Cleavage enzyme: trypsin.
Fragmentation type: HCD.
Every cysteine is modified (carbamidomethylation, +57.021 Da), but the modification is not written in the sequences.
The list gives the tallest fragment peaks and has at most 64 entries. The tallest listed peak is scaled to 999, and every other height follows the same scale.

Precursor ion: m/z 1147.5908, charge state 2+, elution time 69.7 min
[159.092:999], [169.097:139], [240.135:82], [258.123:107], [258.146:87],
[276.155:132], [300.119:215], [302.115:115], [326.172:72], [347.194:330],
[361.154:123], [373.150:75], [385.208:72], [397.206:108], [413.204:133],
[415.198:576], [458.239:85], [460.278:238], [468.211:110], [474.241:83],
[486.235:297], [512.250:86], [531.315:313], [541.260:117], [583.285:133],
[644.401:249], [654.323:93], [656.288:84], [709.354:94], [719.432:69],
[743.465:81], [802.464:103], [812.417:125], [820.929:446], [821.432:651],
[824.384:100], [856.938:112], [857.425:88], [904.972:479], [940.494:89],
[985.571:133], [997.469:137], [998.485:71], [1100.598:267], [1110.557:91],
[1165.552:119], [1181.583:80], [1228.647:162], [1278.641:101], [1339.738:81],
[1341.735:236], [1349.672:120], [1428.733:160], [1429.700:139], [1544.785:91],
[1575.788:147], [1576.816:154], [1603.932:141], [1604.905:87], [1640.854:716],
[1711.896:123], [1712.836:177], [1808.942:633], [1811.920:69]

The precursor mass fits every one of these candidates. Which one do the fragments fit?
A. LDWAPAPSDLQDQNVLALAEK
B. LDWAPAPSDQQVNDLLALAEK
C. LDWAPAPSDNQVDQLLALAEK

It's A: LDWAPAPSDLQDQNVLALAEK. Number of matched b and y ions: 20 for A, 16 for B and 16 for C.

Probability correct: 0.99
Annotation:
  159.092 immonium W
  169.097 internal AP
  240.135 internal APA
  258.123 internal WA
  258.146 y2-H2O
  276.155 y2
  300.119 internal PSD
  302.115 internal DW
  347.194 y3
  373.150 internal DWA
  385.208 internal ALAE
  413.204 internal PSDL
  415.198 b3
  458.239 a4
  460.278 y4
  468.211 internal PAPSD
  486.235 b4
  531.315 y5
  541.260 internal PSDLQ
  583.285 b5
  644.401 y6
  654.323 b6
  656.288 internal PSDLQD
  743.465 y7
  812.417 y15-NH3²⁺
  820.929 y15²⁺
  821.432 y15²⁺ M+1
  904.972 y17²⁺
  940.494 y18²⁺
  985.571 y9
  1100.598 y10
  1228.647 y11
  1341.735 y12
  1640.854 y15
  1711.896 y16
  1808.942 y17